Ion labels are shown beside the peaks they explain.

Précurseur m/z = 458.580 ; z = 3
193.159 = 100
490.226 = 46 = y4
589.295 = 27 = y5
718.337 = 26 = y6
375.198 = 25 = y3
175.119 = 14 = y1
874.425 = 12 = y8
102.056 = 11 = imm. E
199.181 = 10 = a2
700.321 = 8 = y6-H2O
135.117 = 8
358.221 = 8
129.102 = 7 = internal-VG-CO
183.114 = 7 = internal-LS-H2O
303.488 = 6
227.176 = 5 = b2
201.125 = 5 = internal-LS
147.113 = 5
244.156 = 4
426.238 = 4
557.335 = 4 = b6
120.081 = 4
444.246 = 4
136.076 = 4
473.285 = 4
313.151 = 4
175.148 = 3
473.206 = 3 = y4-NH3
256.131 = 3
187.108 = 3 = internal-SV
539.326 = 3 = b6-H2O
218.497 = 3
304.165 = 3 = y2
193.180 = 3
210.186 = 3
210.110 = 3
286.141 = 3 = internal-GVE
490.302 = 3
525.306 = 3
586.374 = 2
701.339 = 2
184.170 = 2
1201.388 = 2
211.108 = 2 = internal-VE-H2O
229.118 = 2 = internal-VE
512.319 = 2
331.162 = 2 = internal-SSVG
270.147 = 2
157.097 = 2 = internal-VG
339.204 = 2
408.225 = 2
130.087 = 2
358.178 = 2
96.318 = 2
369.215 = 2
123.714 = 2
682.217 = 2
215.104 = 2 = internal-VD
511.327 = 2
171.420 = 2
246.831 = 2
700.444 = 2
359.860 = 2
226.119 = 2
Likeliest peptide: ILSSVGVEVDAER
Certainty: 0.99
Chemical formula: C58H100N16O22; Share of listed intensity explained: 52%; Bonds covered: 9 of 12; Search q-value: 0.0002; Neutral mass: 1372.718 Da; Order taken from the database: S3-V5

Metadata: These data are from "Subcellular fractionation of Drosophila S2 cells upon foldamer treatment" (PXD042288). The sample was sourced from Drosophila melanogaster. The sample: material: cultured cells; medium: Schneider's Drosophila medium; time: 48 h. Proteolysis was carried out with trypsin. Acquisition: HCD on Q Exactive HF.